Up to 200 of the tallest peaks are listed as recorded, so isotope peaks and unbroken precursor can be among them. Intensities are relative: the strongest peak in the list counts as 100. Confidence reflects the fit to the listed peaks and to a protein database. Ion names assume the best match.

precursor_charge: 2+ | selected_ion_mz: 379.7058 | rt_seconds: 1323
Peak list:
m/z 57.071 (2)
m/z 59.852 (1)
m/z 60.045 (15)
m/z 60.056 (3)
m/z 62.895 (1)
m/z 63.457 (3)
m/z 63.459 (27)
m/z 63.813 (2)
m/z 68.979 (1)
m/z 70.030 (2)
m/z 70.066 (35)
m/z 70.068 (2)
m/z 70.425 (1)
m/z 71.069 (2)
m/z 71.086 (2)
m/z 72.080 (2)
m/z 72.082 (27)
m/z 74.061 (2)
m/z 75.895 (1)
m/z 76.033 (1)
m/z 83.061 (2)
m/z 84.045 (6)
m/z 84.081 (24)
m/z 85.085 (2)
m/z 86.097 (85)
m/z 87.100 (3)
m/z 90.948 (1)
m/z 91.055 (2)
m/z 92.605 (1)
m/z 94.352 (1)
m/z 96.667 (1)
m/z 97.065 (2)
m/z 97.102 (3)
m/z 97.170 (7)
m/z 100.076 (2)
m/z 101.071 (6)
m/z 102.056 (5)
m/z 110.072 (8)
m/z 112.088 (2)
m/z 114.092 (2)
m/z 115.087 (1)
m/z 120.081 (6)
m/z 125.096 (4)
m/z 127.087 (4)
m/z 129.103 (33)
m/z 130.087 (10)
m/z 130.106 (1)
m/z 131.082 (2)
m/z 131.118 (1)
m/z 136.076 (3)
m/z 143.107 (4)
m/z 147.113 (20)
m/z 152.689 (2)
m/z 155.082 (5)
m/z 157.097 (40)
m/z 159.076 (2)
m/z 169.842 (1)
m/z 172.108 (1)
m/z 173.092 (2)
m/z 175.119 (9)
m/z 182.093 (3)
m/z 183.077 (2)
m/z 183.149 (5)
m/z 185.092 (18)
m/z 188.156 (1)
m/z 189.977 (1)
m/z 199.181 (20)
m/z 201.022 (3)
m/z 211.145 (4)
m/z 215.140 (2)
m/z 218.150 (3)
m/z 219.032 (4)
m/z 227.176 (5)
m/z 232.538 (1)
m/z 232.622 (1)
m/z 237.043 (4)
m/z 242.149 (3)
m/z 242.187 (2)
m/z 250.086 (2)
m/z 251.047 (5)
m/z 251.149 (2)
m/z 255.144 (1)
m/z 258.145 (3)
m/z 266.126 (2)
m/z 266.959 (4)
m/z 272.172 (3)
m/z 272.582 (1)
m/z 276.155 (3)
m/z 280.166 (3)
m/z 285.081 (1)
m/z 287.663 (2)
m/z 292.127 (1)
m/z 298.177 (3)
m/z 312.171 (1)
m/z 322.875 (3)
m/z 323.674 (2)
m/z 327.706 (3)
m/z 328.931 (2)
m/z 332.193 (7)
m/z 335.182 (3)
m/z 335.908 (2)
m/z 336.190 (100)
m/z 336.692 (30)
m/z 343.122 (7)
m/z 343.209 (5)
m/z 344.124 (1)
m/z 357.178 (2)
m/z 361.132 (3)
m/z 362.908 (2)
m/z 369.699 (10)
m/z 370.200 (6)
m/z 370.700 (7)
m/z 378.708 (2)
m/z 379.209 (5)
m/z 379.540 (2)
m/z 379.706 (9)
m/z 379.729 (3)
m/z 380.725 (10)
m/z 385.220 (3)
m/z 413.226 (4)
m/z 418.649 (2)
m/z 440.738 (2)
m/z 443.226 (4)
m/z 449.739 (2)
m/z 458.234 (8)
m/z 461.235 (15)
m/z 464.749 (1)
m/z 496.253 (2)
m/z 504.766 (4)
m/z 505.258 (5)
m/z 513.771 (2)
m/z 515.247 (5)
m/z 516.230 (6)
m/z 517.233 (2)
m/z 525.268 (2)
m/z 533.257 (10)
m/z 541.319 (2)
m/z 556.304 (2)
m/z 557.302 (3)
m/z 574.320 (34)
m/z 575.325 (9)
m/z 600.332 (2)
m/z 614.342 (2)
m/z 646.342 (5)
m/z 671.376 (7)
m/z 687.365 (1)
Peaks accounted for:
y6++ 336.190
immonium L/I 86.097
a2 157.097
immonium P 70.066
y5 574.320
y1-H2O 129.103
y6++ M+1 336.692
immonium K-NH3 84.081
y1 147.113
b2 185.092
y4 461.235
a1 60.045
y1-NH3 130.087
p++ 379.706
y5 M+1 575.325
y3 332.193
y6 671.376
immonium E-H2O 84.045
PL-CO internal 183.149
immonium E 102.056
y4-H2O 443.226
PL internal 211.145
immonium L/I M+1 87.100
b3-H2O 280.166
y2 218.150
b3 298.177
LEN internal 357.178
immonium K-NH3 M+1 85.085
y5-H2O 556.304
PLENA internal 525.268
y5++ 287.663
immonium P M+1 71.069
y1-H2O M+1 130.106
Top hit: SPLENAK, secure, 99%
PTMs: none
Backbone bonds with an ion: 6 of 6
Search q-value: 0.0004
Measured neutral mass: 757.397 Da
Residues the ladder does not order: none

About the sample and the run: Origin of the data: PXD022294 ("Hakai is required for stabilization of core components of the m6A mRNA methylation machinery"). The sample was sourced from Drosophila melanogaster. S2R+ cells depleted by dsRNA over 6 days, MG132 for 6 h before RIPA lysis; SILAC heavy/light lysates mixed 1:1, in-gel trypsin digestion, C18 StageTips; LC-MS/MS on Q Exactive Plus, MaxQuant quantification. Experimental condition: strain: S2R+; material: cells; genotype: control knockdown (lacZ dsRNA). Enzymatic digestion was performed using trypsin. Precursors were fragmented using HCD; instrument: Q Exactive Plus.